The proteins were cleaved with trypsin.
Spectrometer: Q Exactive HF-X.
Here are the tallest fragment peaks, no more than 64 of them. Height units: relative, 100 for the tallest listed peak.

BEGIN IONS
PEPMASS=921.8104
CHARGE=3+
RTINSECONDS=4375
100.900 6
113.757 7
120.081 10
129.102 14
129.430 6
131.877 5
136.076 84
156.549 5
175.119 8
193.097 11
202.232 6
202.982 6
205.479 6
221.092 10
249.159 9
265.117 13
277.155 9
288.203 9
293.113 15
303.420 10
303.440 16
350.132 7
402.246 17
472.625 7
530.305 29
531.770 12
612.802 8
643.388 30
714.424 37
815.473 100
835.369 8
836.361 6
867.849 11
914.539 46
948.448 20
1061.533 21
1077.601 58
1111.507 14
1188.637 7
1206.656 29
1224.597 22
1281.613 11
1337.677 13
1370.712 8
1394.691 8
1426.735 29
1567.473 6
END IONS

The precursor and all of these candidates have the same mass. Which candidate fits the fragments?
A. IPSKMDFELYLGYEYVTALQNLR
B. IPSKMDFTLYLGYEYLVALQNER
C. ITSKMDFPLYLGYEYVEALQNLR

A: IPSKMDFELYLGYEYVTALQNLR.

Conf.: near certain, 99%
Annotated peaks: {"120.081": "immonium F", "136.076": "immonium Y", "175.119": "y1", "193.097": "int(GY-CO)", "221.092": "int(GY)", "249.159": "int(LY-CO)", "265.117": "int(YE-CO)", "277.155": "int(LY)", "288.203": "y2", "293.113": "int(YE)", "350.132": "int(GYE)", "402.246": "y3", "530.305": "y4", "612.802": "b10 2+", "643.388": "y5", "714.424": "y6", "815.473": "y7", "914.539": "y8", "948.448": "b8", "1061.533": "b9", "1077.601": "y9", "1188.637": "y10-H2O", "1206.656": "y10", "1224.597": "b10", "1337.677": "b11", "1394.691": "b12", "1426.735": "y12"}